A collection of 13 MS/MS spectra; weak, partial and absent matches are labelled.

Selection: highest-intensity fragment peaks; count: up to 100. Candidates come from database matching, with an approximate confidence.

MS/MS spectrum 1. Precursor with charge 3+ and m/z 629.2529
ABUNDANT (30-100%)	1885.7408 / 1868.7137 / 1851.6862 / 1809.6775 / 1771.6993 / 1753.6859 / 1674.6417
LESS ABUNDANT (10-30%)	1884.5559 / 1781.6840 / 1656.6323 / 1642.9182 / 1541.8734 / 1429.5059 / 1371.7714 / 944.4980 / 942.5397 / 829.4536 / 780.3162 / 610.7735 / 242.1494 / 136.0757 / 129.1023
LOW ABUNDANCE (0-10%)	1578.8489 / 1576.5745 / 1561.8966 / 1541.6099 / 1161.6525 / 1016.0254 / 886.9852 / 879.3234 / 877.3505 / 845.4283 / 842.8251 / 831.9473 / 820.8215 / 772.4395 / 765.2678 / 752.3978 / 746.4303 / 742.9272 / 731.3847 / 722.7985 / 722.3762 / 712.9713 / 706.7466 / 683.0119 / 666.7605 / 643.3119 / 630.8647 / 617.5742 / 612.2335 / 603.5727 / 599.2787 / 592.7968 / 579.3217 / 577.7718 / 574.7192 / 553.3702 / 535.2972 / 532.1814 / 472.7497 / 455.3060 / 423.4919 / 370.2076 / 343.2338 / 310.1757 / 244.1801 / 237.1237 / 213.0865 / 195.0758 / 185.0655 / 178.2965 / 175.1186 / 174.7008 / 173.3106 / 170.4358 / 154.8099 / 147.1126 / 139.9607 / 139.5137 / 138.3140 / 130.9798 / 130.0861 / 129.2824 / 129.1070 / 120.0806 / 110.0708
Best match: NPDDITQEEYGEFYK + a calcium ion in place of two protons (+37.947 Da) (site open), highly likely
Species: Homo sapiens
What each peak is: 120.0806 (imm(F)) | 129.1023 (y1-H2O) | 130.0861 (y1-NH3) | 136.0757 (imm(Y)) | 147.1126 (y1) | 195.0758 (b2-NH3) | 310.1757 (y2) | 643.3119 (y5) | 722.7985 (y11²⁺) | 780.3162 (y12²⁺) | 877.3505 (y14-H2O²⁺) | 1429.5059 (b12) | 1541.6099 (y12-H2O) | 1576.5745 (b13) | 1656.6323 (y13-H2O) | 1674.6417 (y13) | 1753.6859 (y14-H2O) | 1771.6993 (y14) | 1885.7408 (parent)

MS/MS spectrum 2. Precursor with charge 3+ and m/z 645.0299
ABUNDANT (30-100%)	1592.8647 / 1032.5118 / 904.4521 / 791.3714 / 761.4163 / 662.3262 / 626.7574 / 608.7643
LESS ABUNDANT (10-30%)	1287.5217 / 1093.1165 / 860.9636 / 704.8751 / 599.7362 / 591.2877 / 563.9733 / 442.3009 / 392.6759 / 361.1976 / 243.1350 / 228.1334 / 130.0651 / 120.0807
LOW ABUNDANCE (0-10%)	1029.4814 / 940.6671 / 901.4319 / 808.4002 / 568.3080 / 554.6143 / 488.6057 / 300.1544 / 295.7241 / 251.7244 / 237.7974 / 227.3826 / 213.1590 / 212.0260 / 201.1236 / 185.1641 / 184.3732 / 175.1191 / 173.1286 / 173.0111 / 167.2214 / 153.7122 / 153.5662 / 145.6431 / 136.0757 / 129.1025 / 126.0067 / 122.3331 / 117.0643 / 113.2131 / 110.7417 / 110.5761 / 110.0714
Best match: VLQALGSEPIQYAVPVVK, carrying a sodium ion in place of a proton (+21.982 Da) at an undetermined site, about even
What each peak is: 129.1025 (y1-H2O) | 136.0757 (imm(Y)) | 173.1286 (y3²⁺) | 185.1641 (a2) | 213.1590 (b2) | 442.3009 (y4) | 704.8751 (y13²⁺) | 761.4163 (y14²⁺) | 860.9636 (y16²⁺) | 1592.8647 (y15)

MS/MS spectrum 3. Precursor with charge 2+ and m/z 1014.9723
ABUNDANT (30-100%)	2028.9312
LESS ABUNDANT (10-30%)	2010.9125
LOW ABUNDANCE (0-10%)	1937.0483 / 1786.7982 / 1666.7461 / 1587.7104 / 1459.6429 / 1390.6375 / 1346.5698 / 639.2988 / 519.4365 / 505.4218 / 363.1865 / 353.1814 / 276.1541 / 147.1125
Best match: ELQAQIAELQEDFESEK plus a sodium ion in place of a proton (+21.982 Da), site not determined, highly likely
Species: Homo sapiens
What each peak is: 147.1125 (y1) | 276.1541 (y2) | 353.1814 (b3-H2O) | 363.1865 (y3) | 639.2988 (y5) | 1346.5698 (y11) | 1390.6375 (b12) | 1459.6429 (y12) | 1587.7104 (y13) | 1666.7461 (b14) | 1786.7982 (y15) | 2028.9312 (parent)

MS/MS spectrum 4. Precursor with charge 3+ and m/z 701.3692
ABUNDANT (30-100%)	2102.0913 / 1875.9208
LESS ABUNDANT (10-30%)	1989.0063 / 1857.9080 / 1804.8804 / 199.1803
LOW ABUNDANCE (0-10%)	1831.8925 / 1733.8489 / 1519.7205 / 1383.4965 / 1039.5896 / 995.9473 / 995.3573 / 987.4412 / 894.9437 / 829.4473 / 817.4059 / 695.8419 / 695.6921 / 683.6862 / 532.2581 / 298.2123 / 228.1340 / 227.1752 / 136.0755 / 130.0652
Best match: IIAATIENAQPILQIDNAR + a calcium ion in place of two protons (+37.947 Da) (site open), about even
What each peak is: 199.1803 (a2) | 227.1752 (b2) | 298.2123 (b3) | 695.6921 (parent-NH3³⁺) | 829.4473 (y7) | 1039.5896 (y9) | 1519.7205 (y13) | 1733.8489 (y15) | 1804.8804 (y16) | 1857.9080 (y17-H2O) | 1875.9208 (y17) | 1989.0063 (y18) | 2102.0913 (parent)

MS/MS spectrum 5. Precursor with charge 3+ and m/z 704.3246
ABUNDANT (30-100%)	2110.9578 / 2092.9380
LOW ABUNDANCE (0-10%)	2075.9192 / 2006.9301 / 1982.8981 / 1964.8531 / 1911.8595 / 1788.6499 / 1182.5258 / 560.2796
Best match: QAQQERDELADEIANSSGK plus a sodium ion in place of a proton (+21.982 Da), site not determined, about even
What each peak is: 1911.8595 (y17) | 1964.8531 (b18) | 1982.8981 (y18) | 2110.9578 (parent)

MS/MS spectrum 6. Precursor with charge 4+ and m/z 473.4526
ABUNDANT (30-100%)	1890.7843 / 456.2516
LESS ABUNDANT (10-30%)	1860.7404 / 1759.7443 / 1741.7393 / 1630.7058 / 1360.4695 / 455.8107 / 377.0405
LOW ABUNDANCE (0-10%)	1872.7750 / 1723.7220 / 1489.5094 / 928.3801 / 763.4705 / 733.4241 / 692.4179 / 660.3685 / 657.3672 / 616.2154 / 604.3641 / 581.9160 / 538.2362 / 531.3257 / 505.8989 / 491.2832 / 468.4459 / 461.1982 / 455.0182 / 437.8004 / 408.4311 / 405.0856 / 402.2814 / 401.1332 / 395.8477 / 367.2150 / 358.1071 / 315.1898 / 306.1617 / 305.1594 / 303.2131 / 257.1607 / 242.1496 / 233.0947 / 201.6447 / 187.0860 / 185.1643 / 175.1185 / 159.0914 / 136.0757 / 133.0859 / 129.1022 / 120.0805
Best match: MEDSVGC[+57.0215]LETAEEVKR, carrying a calcium ion in place of two protons (+37.947 Da) at an undetermined site, about even
What each peak is: 175.1185 (y1) | 201.6447 (y3²⁺) | 233.0947 (a2) | 257.1607 (y4-H2O²⁺) | 303.2131 (y2) | 402.2814 (y3) | 408.4311 (y14⁴⁺) | 531.3257 (y4) | 660.3685 (y5) | 1360.4695 (b12) | 1489.5094 (b13) | 1630.7058 (y14) | 1741.7393 (y15-H2O) | 1759.7443 (y15) | 1890.7843 (parent)

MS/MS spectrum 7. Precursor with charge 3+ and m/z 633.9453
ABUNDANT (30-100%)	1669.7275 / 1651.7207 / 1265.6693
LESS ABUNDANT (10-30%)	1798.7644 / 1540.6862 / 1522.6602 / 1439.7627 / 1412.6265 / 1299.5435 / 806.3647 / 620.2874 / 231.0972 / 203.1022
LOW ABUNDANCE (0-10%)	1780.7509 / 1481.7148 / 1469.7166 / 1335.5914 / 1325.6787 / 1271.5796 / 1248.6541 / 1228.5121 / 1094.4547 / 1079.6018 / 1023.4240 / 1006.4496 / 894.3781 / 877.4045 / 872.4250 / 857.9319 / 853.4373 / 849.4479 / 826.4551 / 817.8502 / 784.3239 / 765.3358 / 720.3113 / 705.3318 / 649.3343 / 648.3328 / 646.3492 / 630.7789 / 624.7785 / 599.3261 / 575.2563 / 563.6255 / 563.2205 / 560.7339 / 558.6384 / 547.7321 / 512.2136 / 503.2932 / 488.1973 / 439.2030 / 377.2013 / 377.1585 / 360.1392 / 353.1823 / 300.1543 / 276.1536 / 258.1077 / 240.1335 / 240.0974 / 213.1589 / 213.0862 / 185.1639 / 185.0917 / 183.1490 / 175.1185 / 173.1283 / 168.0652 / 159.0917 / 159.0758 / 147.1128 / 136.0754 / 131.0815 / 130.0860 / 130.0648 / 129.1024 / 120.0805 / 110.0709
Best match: TEEQIAAEEAWNETEK and a sodium ion in place of a proton (+21.982 Da), position not fixed by the fragments, highly likely
Species: Homo sapiens
What each peak is: 129.1024 (y1-H2O) | 130.0860 (y1-NH3) | 147.1128 (y1) | 159.0917 (imm(W)) | 203.1022 (a2) | 213.0862 (b2-H2O) | 231.0972 (b2) | 240.0974 (internal-EQ-H2O) | 258.1077 (internal-EQ) | 276.1536 (y2) | 360.1392 (b3) | 377.2013 (y3) | 439.2030 (y7²⁺) | 488.1973 (b4) | 620.2874 (y5) | 806.3647 (y6) | 877.4045 (y7) | 894.3781 (b8) | 1006.4496 (y8) | 1023.4240 (b9) | 1094.4547 (b10) | 1228.5121 (y10) | 1299.5435 (y11) | 1412.6265 (y12) | 1522.6602 (y13-H2O) | 1540.6862 (y13) | 1651.7207 (y14-H2O) | 1669.7275 (y14) | 1780.7509 (y15-H2O) | 1798.7644 (y15)

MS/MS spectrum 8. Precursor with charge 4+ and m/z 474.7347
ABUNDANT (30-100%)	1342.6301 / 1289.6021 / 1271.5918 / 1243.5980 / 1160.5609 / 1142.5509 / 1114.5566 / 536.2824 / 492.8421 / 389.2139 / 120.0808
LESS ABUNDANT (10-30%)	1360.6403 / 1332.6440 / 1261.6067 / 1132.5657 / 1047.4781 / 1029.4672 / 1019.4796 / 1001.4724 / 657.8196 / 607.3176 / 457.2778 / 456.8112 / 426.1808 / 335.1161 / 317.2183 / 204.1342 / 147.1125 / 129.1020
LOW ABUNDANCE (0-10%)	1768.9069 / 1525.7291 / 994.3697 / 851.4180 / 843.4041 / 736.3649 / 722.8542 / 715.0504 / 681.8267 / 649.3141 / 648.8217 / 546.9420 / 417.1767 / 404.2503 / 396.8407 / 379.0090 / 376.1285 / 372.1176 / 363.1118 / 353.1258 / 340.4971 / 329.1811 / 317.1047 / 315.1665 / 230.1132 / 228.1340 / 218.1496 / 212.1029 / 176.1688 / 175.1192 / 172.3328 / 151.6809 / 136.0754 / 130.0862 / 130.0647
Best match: EQLLQSNPVLEAFGNAK + a calcium ion in place of two protons (+37.947 Da) (site open), about even
What each peak is: 120.0808 (imm(F)) | 129.1020 (y1-H2O) | 130.0862 (y1-NH3) | 147.1125 (y1) | 212.1029 (internal-NP) | 218.1496 (y2) | 315.1665 (y3-NH3) | 329.1811 (internal-LQS) | 389.2139 (y4) | 536.2824 (y5) | 607.3176 (y6) | 736.3649 (y7) | 1019.4796 (a9) | 1029.4672 (b9-H2O) | 1047.4781 (b9) | 1132.5657 (a10) | 1142.5509 (b10-H2O) | 1160.5609 (b10) | 1261.6067 (a11) | 1271.5918 (b11-H2O) | 1289.6021 (b11) | 1332.6440 (a12) | 1342.6301 (b12-H2O) | 1360.6403 (b12)

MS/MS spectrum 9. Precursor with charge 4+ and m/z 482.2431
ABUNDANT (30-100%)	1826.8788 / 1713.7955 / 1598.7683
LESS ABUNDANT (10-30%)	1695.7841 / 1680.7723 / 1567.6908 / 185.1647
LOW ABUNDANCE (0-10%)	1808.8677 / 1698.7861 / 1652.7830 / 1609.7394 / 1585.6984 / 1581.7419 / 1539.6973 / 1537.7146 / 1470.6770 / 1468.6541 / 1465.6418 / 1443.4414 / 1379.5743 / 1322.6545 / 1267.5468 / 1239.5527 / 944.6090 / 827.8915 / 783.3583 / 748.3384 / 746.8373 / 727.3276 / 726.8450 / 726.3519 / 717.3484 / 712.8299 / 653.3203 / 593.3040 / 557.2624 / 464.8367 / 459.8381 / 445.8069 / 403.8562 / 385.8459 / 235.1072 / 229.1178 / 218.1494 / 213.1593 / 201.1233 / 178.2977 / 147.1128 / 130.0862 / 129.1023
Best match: no peptide assigned

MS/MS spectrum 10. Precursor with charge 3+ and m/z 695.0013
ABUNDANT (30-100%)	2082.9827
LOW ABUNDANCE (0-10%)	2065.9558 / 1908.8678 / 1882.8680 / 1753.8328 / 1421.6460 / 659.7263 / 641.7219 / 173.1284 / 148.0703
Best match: SLEAEILQLQEELASSER with a calcium ion in place of two protons (+37.947 Da); the site is not settled, about even
What each peak is: 173.1284 (a2) | 1421.6460 (b12) | 1753.8328 (y15) | 1882.8680 (y16) | 1908.8678 (b17) | 2082.9827 (parent)

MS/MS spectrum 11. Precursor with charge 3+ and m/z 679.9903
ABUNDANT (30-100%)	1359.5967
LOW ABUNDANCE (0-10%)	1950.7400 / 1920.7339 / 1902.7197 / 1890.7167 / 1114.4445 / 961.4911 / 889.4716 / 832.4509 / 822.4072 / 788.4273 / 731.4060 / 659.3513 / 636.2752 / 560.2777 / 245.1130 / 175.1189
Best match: [+57.0215]-KMEDSVGC[+57.0215]LETAEEVKR, less likely; KM[+57.0215]EDSVGC[+57.0215]LETAEEVKR, less likely
The doubt is over which residue is modified.
What each peak is, assuming the first: 175.1189 (y1) | 731.4060 (y6) | 832.4509 (y7) | 961.4911 (y8)

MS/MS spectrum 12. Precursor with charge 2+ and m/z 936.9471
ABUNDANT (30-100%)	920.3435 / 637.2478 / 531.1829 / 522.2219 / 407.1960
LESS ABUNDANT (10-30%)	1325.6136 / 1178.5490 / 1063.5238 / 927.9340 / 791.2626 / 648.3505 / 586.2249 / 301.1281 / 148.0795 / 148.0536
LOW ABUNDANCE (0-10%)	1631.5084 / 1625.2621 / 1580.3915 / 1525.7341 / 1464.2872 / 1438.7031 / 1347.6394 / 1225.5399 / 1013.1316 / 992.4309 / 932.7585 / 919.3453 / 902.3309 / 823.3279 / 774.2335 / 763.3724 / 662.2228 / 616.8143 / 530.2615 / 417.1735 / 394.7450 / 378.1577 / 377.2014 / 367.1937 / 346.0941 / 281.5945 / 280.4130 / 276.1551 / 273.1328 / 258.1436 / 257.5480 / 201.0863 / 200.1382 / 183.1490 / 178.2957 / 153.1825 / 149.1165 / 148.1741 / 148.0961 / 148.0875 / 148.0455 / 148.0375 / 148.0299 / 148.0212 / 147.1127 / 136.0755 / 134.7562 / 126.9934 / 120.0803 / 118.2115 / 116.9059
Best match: EAFSLFDKDGDGTITT[+27.9949]K, highly likely
Error: +0.4 ppm
Cleavages seen: 11 of 16
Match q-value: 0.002
Species: Homo sapiens
Residues the ladder does not order: E1-A2, K8-G10, G12-I14
What each peak is: 120.0803 (imm(F)) | 147.1127 (y1) | 201.0863 (b2) | 258.1436 (y2-H2O) | 276.1551 (y2) | 377.2014 (y3) | 417.1735 (b4-H2O) | 530.2615 (b5-H2O) | 648.3505 (y6) | 763.3724 (y7) | 927.9340 (parent-H2O²⁺) | 1063.5238 (y10) | 1178.5490 (y11) | 1225.5399 (b11) | 1325.6136 (y12) | 1438.7031 (y13) | 1525.7341 (y14)

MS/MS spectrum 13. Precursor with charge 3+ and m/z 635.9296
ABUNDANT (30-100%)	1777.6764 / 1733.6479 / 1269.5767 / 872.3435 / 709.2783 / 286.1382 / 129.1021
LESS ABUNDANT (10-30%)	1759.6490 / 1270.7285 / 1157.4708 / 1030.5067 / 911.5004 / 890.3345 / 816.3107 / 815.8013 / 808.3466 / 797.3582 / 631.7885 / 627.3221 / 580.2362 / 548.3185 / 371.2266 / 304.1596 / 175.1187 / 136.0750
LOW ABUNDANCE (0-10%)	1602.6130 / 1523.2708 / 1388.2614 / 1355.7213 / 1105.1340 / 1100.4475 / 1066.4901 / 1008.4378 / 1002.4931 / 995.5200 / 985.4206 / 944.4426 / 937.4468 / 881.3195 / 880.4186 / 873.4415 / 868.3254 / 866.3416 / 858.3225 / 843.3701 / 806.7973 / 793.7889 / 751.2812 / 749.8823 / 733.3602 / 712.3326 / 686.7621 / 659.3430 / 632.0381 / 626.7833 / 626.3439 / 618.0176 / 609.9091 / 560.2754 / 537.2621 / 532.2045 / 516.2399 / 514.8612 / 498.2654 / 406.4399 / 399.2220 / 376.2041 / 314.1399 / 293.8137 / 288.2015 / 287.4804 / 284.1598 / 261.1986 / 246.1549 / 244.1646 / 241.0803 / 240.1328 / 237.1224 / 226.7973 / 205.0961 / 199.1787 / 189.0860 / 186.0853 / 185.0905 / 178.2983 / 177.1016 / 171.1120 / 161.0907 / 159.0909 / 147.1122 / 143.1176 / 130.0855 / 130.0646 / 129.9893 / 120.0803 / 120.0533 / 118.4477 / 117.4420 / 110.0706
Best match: KFEEFQTDMAAHEER and a calcium ion in place of two protons (+37.947 Da), position not fixed by the fragments, highly likely
Species: Homo sapiens
What each peak is: 110.0706 (imm(H)) | 120.0803 (imm(F)) | 175.1187 (y1) | 304.1596 (y2) | 516.2399 (b4-H2O) | 532.2045 (b8²⁺) | 686.7621 (y11²⁺) | 712.3326 (y6) | 751.2812 (y12²⁺) | 806.7973 (y13-H2O²⁺) | 815.8013 (y13²⁺) | 843.3701 (y7) | 866.3416 (b14²⁺) | 1602.6130 (b13) | 1759.6490 (y14-H2O) | 1777.6764 (y14)

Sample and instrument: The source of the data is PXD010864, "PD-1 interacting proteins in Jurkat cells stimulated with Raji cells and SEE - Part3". The sample was taken from Homo sapiens. Affinity purification-mass spectrometry of Twin-Strep-tagged PD-1 expressed in Jurkat T cells to define the PD-1 interactome after contact with Raji B cells, with or without PD-L1 and the superantigen SEE. Cells were lysed before or 2 and 5 min after contact, with untagged PD-1 Jurkat cells as specificity controls, in three biological replicates. The runs here are peak lists from data-dependent runs used for spectral library building. Protein digestion was performed with trypsin. The measurements were made on Orbitrap Fusion Lumos. Peaks come from MaxQuant's processed lists, in which most multiply charged fragments are given as 1+.